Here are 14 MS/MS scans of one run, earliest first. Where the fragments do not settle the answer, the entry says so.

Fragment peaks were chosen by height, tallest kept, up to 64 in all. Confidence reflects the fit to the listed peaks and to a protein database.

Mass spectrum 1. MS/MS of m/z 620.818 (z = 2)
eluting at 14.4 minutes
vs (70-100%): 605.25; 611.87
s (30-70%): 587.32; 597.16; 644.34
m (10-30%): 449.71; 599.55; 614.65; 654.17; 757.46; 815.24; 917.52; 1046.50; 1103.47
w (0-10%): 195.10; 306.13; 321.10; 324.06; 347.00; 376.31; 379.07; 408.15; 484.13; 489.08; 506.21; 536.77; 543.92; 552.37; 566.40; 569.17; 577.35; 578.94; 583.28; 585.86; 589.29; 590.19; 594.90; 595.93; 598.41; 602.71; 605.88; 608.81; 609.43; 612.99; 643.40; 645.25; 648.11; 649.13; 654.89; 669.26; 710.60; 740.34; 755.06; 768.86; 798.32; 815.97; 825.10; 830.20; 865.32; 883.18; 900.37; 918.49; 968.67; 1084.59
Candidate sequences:
* HGEC[+57.0215]IGPNK[+229.1629] (confidence 0.99)
Explained peaks: 376.31 y1+ | 587.32 y3+ | 644.34 y4+ | 757.46 y5+ | 917.52 y6+ | 1046.50 y7+ | 1103.47 y8+ | 195.10 b2+ | 324.06 b3+ | 484.13 b4+ | 597.16 b5+ | 654.17 b6+ | 865.32 b8+ | 306.13 b3-H2O+ | 611.87 p-H2O++ | 645.25 y4+ isotope | 918.49 y6+ isotope

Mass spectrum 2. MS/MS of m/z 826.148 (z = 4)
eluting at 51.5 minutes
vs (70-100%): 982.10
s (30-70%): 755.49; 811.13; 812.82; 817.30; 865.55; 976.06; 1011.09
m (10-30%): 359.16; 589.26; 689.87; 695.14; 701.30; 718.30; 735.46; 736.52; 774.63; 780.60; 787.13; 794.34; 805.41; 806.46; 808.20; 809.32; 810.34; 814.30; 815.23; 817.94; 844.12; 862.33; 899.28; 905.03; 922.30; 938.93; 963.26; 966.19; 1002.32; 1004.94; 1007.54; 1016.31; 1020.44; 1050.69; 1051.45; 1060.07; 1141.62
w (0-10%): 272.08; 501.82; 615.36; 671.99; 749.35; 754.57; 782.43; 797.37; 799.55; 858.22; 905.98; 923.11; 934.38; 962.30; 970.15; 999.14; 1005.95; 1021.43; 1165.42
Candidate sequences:
* [+229.1629]-M[+15.9949]ELERPGGN[+0.9840]EITRGGSTSYGTGSETESPR (confidence 0.45)
* [+229.1629]-M[+15.9949]ELERPGGNEITRGGSTSYGTGSETESPR picked at isotope +1 (confidence 0.15)
* [+229.1629]-M[+15.9949]ELERPGGNEITR[+0.9840]GGSTSYGTGSETESPR (confidence 0.10)
* [+229.1629]-MELER[+0.9840]P[+15.9949]GGNEITRGGSTSYGTGSETESPR (confidence 0.05)
Explained peaks (first sequence): 272.08 y2+ | 359.16 y3+ | 589.26 y5+ | 718.30 y6+ | 805.41 y7+ | 862.33 y8+ | 1020.44 y10+ | 976.06 y28+++ | 966.19 b16++ | 1060.07 b18++ | 1141.62 b19++ | 982.10 b26+++ | 1011.09 b27+++ | 963.26 y9+ or y19-H2O++ | 1021.43 y10+ isotope

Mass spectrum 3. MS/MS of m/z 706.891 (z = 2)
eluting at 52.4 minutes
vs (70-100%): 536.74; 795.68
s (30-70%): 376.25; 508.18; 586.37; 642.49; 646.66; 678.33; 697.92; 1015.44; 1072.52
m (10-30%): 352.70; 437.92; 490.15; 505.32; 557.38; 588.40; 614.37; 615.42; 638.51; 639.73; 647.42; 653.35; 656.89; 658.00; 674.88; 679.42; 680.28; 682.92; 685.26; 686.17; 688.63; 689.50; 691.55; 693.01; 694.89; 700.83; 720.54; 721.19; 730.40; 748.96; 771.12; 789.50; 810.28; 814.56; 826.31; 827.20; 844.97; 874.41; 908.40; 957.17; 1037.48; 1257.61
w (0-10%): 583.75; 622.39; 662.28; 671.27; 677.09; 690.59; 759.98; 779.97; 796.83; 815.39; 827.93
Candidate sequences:
* AGLVGPEFHEK[+229.1629] (confidence 0.99)
Explained peaks: 376.25 y1+ | 505.32 y2+ | 642.49 y3+ | 789.50 y4+ | 1015.44 y6+ | 508.18 y6++ | 1072.52 y7+ | 536.74 y7++ | 586.37 y8++ | 908.40 b9+ | 1037.48 b10+ | 697.92 p-H2O++

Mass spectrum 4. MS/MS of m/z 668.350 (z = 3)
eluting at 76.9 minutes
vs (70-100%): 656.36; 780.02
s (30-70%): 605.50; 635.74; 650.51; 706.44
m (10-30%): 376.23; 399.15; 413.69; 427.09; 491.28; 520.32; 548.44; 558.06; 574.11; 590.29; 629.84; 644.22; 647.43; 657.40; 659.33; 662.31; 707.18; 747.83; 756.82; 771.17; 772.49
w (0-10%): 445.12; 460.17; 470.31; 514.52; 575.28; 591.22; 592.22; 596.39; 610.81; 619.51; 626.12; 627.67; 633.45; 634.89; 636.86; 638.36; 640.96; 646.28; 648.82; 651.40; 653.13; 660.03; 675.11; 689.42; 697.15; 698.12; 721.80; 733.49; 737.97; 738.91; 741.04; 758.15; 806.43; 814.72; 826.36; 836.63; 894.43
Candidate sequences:
* ESDIM[+15.9949]TTNGVIHVVDK[+229.1629] (confidence 0.99)
Explained peaks: 376.23 y1+ | 491.28 y2+ | 590.29 y3+ | 689.42 y4+ | 826.36 y5+ | 548.44 y8++ | 605.50 y9++ | 656.36 y10++ | 706.44 y11++ | 780.02 y12++ | 836.63 y13++ | 445.12 b4+ | 592.22 b5+ | 707.18 b13++ | 756.82 b14++ | 814.72 b15++ | 427.09 b4-H2O+ | 574.11 b5-H2O+ | 575.28 b5-H2O+ isotope | 591.22 y3+ isotope

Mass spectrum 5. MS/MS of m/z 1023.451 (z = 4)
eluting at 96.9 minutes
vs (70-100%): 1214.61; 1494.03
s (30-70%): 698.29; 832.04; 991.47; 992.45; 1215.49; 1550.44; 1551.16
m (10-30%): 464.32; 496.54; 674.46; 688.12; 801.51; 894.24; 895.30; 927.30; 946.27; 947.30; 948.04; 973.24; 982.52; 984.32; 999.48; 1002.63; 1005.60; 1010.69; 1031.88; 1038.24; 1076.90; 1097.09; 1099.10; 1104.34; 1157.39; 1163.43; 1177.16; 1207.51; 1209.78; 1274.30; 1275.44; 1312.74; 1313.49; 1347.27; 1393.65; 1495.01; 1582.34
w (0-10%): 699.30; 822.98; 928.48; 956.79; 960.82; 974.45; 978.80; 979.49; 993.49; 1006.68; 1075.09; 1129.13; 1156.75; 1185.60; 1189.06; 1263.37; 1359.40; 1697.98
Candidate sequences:
* [+229.1629]-LRQNADQC[+57.0215]C[+57.0215]PEYEC[+57.0215]VC[+57.0215]DPVSC[+57.0215]DLPPVPHC[+57.0215]ER picked at isotope +1 (confidence 0.98)
Explained peaks: 698.29 y5+ | 894.24 y7+ | 991.47 y8+ | 1104.34 y9+ | 832.04 y14++ | 1099.10 y18++ | 1163.43 y19++ | 1582.34 y25++ | 927.30 b6+ | 801.51 b11++ | 947.30 b13++ | 1076.90 b15++ | 1157.39 b16++ | 1214.61 b17++ | 1312.74 b19++ | 1494.03 b22++ | 1550.44 b23++ | 1209.78 b28+++ | 822.98 y14-H2O++ | 1347.27 b20-H2O++ | 464.32 y3+ or b6++ | 699.30 y5+ isotope | 895.30 y7+ isotope | 928.48 b6+ isotope | 992.45 y8+ isotope

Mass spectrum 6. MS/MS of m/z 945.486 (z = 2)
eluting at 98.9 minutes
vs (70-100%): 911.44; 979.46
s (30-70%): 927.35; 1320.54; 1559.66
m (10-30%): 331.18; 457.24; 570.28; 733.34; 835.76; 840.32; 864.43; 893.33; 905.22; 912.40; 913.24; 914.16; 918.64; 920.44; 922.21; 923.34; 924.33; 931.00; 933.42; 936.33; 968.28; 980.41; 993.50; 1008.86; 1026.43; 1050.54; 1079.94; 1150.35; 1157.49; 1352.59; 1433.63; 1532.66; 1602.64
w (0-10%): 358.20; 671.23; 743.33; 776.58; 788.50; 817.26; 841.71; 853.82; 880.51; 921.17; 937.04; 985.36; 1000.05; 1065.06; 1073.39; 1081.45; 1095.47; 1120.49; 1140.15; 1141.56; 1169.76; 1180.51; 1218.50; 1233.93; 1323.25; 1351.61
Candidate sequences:
* [+229.1629]-QVIYMDAPAPEN[+0.9840]GVR (confidence 0.98)
Explained peaks: 331.18 y3+ | 743.33 y7+ | 840.32 y8+ | 911.44 y9+ | 1026.43 y10+ | 1157.49 y11+ | 1320.54 y12+ | 1433.63 y13+ | 1532.66 y14+ | 358.20 b1+ | 457.24 b2+ | 570.28 b3+ | 733.34 b4+ | 864.43 b5+ | 979.46 b6+ | 1050.54 b7+ | 1218.50 b9+ | 1559.66 b12+ | 936.33 p-H2O++ | 912.40 y9+ isotope | 980.41 b6+ isotope

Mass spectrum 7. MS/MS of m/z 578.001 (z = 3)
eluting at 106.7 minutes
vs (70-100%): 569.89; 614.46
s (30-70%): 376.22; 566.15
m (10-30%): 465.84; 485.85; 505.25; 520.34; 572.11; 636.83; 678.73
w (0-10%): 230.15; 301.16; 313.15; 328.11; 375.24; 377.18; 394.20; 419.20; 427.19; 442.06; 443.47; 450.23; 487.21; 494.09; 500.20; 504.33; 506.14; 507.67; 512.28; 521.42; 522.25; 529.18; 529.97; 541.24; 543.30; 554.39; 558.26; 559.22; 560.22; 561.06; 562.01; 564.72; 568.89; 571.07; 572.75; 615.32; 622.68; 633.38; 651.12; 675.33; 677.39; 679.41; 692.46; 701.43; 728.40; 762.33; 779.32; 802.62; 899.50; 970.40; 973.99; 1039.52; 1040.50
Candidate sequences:
* [+229.1629]-EGVVQ[+0.9840]GVASVAEK[+229.1629] (confidence 0.80)
Explained peaks: 376.22 y1+ | 505.25 y2+ | 675.33 y4+ | 762.33 y5+ | 560.22 y9++ | 899.50 b7+ | 450.23 b7++ | 485.85 b8++ | 529.18 b9++ | 558.26 y3-H2O+ | 1039.52 b9-H2O+ | 520.34 b9-H2O++ | 569.89 b10-H2O++ | 614.46 b11++ or b4+ | 678.73 b12++ or y12-H2O++ | 572.11 p-H2O+++ | 377.18 y1+ isotope | 506.14 y2+ isotope | 559.22 y3-H2O+ isotope

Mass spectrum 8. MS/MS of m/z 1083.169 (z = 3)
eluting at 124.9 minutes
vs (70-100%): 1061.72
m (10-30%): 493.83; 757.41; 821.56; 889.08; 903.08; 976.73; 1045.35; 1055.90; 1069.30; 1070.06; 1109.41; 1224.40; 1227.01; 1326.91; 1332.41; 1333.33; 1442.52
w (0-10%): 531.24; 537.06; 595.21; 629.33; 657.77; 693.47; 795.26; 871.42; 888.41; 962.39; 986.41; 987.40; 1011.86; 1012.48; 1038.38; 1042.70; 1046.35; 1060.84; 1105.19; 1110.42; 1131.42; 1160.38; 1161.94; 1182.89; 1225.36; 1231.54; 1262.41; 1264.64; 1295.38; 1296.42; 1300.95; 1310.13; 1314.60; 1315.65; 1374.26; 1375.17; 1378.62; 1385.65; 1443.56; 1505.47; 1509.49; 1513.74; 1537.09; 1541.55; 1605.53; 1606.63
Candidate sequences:
* [+229.1629]-RQDLEDSLQAQQYFADANEAESWM[+15.9949]R picked at isotope +1 (confidence 0.75)
* [+229.1629]-RQDLEDSLQAQQ[+0.9840]YFADANEAESWM[+15.9949]R (confidence 0.10)
Explained peaks (first sequence): 595.21 y4+ | 795.26 y6+ | 1038.38 y8+ | 1109.41 y9+ | 1224.40 y10+ | 1295.38 y11+ | 1442.52 y12+ | 1605.53 y13+ | 629.33 b3+ | 871.42 b5+ | 986.41 b6+ | 493.83 b6++ | 1314.60 b9+ | 657.77 b9++ | 1385.65 b10+ | 693.47 b10++ | 1513.74 b11+ | 757.41 b11++ | 821.56 b12++ | 903.08 b13++ | 976.73 b14++ | 1011.86 b15++ | 1069.30 b16++ | 1105.19 b17++ | 1161.94 b18++ | 1227.01 b19++ | 1262.41 b20++ | 1326.91 b21++ | 987.40 b6+ isotope | 1110.42 y9+ isotope | 1225.36 y10+ isotope | 1315.65 b9+ isotope | 1443.56 y12+ isotope | 1606.63 y13+ isotope

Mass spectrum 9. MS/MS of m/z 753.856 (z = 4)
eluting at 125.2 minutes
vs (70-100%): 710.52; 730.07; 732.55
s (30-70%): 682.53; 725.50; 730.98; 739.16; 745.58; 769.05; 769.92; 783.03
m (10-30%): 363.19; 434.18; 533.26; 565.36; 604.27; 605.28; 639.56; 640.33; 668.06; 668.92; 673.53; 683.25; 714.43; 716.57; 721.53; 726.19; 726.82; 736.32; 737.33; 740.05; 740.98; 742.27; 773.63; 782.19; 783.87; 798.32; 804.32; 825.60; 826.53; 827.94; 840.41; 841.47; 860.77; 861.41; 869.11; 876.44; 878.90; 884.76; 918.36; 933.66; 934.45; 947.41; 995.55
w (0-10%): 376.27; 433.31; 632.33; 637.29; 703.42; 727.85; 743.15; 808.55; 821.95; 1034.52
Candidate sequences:
* [+229.1629]-GAGAASSTDSLDTLSN[+0.9840]GPEGC[+57.0215]MVAVATSR (confidence 0.40)
Explained peaks: 363.19 y3+ | 434.18 y4+ | 533.26 y5+ | 604.27 y6+ | 703.42 y7+ | 725.50 y14++ | 769.05 y15++ | 825.60 y16++ | 933.66 y18++ | 947.41 b9+ | 1034.52 b10+ | 739.16 b14++ | 730.07 b14-H2O++

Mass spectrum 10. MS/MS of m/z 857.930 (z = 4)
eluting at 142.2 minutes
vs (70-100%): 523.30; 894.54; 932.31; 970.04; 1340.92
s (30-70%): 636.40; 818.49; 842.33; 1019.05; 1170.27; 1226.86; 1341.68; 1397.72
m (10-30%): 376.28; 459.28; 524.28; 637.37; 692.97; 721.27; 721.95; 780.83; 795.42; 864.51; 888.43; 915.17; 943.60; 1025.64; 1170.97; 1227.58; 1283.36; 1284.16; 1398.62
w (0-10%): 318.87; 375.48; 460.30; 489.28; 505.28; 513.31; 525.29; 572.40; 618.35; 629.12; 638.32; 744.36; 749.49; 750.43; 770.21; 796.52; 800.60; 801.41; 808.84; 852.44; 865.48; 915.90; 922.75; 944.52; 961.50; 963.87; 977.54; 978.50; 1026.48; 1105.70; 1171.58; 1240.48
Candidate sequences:
* [+229.1629]-GPEGPQGPP[+15.9949]GHQGPP[+15.9949]GPDEC[+57.0215]EILDIIM[+15.9949]K[+229.1629] (confidence 0.50)
* [+229.1629]-GPEGPQGPP[+15.9949]GHQGPPGP[+15.9949]DEC[+57.0215]EILDIIM[+15.9949]K[+229.1629] (confidence 0.15)
Explained peaks (first sequence): 376.28 y1+ | 523.30 y2+ | 636.40 y3+ | 318.87 y3++ | 749.49 y4+ | 375.48 y4++ | 864.51 y5+ | 977.54 y6+ | 489.28 y6++ | 1240.48 y20++ | 513.31 b3+ | 795.42 b6+ | 852.44 b7+ | 629.12 b11++ | 692.97 b12++ | 721.27 b13++ | 770.21 b14++ | 1025.64 b19++ | 1105.70 b20++ | 1170.27 b21++ | 1226.86 b22++ | 1283.36 b23++ | 1340.92 b24++ | 505.28 y2-H2O+ | 618.35 y3-H2O+ | 894.54 b17-H2O++ | 524.28 y2+ isotope | 637.37 y3+ isotope | 796.52 b6+ isotope | 865.48 y5+ isotope | 978.50 y6+ isotope

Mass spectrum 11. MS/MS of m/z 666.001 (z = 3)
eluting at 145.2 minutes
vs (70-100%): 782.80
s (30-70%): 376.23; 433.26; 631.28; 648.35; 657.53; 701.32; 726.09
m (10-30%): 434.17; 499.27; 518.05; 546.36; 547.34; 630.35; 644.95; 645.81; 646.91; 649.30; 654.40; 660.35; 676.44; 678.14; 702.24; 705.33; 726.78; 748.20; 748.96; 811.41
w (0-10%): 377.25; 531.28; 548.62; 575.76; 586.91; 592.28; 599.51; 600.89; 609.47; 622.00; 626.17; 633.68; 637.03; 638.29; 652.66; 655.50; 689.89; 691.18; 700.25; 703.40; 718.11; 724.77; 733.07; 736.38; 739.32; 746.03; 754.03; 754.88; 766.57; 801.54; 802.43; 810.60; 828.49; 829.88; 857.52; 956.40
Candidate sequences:
* SNVDMDFEVENAVLGK[+229.1629] (confidence 0.70)
Explained peaks: 376.23 y1+ | 433.26 y2+ | 546.36 y3+ | 676.44 b12++ | 726.09 b13++ | 782.80 b14++ | 660.35 p-H2O+++ | 377.25 y1+ isotope | 434.17 y2+ isotope

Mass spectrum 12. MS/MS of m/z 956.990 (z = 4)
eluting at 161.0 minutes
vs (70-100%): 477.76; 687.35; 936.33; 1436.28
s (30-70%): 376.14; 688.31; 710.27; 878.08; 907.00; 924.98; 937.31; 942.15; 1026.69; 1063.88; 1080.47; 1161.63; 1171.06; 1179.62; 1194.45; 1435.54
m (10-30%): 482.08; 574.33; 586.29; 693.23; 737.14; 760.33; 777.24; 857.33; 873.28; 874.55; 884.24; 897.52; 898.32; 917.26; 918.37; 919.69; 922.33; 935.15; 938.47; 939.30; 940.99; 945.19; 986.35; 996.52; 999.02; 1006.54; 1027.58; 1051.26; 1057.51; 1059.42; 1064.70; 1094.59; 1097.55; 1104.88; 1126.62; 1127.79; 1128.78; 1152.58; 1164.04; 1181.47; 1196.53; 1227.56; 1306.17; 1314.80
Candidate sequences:
* [+229.1629]-SVGLTPGQEQGASELEGSLGEASTIEIPPGESLQAR picked at isotope +1 (confidence 0.90)
Explained peaks: 574.33 y5+ | 760.33 y7+ | 857.33 y8+ | 477.76 y9++ | 1196.53 y11+ | 878.08 y17++ | 1006.54 y20++ | 1127.79 y22++ | 586.29 b4+ | 687.35 b5+ | 1063.88 b20++ | 1164.04 b22++ | 1314.80 b25++ | 1435.54 b27++ | 1080.47 b9-H2O+ | 1026.69 b19-H2O++ | 688.31 b5+ isotope

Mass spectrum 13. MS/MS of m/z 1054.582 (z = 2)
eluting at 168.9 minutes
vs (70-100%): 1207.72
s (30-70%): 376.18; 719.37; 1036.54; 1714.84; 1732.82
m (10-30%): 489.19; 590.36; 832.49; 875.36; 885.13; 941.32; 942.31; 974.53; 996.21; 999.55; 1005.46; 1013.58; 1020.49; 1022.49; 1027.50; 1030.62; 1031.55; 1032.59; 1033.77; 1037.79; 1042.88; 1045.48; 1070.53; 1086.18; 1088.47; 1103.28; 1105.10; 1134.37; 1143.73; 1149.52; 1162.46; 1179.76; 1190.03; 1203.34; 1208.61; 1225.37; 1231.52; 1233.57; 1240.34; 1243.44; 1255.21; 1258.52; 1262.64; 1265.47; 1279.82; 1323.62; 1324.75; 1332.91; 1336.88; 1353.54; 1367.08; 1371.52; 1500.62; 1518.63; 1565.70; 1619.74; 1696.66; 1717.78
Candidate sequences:
* TVQLTSSELESTLETLK[+229.1629] (confidence 0.99)
Explained peaks: 376.18 y1+ | 489.19 y2+ | 590.36 y3+ | 719.37 y4+ | 832.49 y5+ | 1020.49 y7+ | 1149.52 y8+ | 1262.64 y9+ | 1565.70 y12+ | 1088.47 b10+ | 1518.63 b14+ | 1619.74 b15+ | 1732.82 b16+ | 941.32 b9-H2O+ | 942.31 b9-NH3+ | 1070.53 b10-H2O+ | 1258.52 b12-H2O+ | 1371.52 b13-H2O+ | 1500.62 b14-H2O+ | 1714.84 b16-H2O+ | 1045.48 p-H2O++

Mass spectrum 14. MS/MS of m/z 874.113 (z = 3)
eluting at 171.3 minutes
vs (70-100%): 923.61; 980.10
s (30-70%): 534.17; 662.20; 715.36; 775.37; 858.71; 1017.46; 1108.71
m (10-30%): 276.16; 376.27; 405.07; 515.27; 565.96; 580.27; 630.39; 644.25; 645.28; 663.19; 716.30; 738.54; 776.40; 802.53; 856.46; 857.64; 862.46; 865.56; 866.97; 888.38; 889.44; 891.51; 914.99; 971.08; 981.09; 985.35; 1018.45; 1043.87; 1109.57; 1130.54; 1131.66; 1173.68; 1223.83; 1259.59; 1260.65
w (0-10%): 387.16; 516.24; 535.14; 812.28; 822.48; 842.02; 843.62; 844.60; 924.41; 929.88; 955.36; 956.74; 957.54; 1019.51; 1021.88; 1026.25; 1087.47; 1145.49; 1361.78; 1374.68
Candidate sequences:
* [+229.1629]-DVASLSSQ[+0.9840]LQDTQELLQEETR (confidence 0.75)
* [+229.1629]-DVASLSSQLQ[+0.9840]DTQELLQEETR (confidence 0.25)
Explained peaks (first sequence): 276.16 y2+ | 405.07 y3+ | 534.17 y4+ | 662.20 y5+ | 775.37 y6+ | 888.38 y7+ | 1017.46 y8+ | 1145.49 y9+ | 1361.78 y11+ | 515.27 b3+ | 715.36 b5+ | 1131.66 b9+ | 1259.59 b10+ | 630.39 b10++ | 1374.68 b11+ | 738.54 b12++ | 923.61 b15++ | 980.10 b16++ | 1108.71 b18++ | 1223.83 b20++ | 387.16 y3-H2O+ | 644.25 y5-H2O+ | 971.08 b16-H2O++ | 802.53 b13++ or b6+ | 535.14 y4+ isotope | 663.19 y5+ isotope | 716.30 b5+ isotope | 776.40 y6+ isotope | 1260.65 b10+ isotope

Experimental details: The sample derives from Homo sapiens. Digested with trypsin. MS instrument: Orbitrap Fusion | fragmentation: CID. Fragment tolerance: 0.5 m/z.